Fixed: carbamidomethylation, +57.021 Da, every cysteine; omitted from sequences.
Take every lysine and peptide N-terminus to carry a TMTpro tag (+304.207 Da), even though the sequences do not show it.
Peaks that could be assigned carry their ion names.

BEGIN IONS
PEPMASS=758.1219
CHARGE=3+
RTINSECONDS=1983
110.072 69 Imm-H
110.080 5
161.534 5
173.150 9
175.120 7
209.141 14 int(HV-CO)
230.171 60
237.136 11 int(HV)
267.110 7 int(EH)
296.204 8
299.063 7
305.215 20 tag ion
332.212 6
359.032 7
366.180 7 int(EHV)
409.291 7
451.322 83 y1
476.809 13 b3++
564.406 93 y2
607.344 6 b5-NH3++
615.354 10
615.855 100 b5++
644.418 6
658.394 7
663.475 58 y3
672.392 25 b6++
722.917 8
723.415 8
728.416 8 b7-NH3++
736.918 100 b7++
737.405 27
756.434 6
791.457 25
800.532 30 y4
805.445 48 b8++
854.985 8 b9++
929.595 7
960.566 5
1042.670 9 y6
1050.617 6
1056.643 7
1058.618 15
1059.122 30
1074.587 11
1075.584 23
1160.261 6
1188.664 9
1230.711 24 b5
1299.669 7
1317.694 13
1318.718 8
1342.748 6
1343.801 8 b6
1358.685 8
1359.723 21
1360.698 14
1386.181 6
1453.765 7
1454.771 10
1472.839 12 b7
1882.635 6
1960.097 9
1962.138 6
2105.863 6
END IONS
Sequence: KTNYDIEHVIK
Confidence: 99%
Modified residues: only the fixed ones | Elemental formula: C85[13C]21H173N19[15N]6O28 | Theoretical neutral mass: 2271.3409 Da | Precursor mass error: +1.3 ppm | Explained intensity: 62% | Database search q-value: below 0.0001 | Protein match: Annexin A6 (Anxa6, P14824) | Location: 569-579

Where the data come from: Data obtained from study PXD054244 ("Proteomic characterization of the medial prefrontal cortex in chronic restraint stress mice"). The sample is from Mus musculus. Conditions of this sample: material: medial prefrontal cortex. Cleaved with trypsin. The instrument was Orbitrap Fusion Lumos.